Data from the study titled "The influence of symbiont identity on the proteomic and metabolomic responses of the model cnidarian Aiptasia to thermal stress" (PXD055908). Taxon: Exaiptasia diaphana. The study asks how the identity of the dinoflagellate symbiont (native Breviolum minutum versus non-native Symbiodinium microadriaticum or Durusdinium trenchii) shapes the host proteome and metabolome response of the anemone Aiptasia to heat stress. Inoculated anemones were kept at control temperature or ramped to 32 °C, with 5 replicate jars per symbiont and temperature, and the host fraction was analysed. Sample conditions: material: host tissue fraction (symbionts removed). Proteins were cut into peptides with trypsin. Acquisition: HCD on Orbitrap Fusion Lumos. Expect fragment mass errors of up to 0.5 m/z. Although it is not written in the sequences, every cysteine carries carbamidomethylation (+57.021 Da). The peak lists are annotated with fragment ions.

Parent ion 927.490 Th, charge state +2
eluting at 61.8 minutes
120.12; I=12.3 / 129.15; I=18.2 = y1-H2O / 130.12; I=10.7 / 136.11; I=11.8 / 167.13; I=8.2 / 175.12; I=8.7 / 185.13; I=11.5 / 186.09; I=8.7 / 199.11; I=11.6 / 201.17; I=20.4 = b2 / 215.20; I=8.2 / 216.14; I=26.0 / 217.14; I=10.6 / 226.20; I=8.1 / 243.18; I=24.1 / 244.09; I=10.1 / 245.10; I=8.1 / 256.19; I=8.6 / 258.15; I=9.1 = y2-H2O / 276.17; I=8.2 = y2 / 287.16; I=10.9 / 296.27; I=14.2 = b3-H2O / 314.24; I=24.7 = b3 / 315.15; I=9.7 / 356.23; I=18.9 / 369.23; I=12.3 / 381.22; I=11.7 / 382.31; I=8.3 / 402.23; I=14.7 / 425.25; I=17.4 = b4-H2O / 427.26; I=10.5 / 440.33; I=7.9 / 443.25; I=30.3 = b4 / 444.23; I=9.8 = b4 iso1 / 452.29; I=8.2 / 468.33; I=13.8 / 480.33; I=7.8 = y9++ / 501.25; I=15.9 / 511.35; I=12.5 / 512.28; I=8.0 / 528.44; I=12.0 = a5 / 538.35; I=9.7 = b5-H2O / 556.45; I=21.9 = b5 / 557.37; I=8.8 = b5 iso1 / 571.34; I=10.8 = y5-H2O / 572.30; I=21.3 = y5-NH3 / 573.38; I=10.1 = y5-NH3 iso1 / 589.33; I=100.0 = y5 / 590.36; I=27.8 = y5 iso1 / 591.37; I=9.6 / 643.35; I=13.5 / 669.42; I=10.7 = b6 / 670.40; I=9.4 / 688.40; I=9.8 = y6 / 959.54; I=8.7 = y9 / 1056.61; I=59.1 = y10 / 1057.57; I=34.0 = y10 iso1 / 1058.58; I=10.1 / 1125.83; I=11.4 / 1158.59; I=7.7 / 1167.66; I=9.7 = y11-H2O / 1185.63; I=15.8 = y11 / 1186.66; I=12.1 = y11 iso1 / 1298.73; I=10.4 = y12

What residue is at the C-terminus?
K (lysine).

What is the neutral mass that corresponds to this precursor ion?
1852.965 Da, from (m/z − 1.00728) × 2.

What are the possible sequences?
EALELIEPGTLVPSEEK
How sure: almost certain, 99%

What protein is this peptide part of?
Dynein heavy chain, cytoplasmic (A0A913YV47), residues 1307 to 1323; the same sequence is also encoded elsewhere (other genes: 1).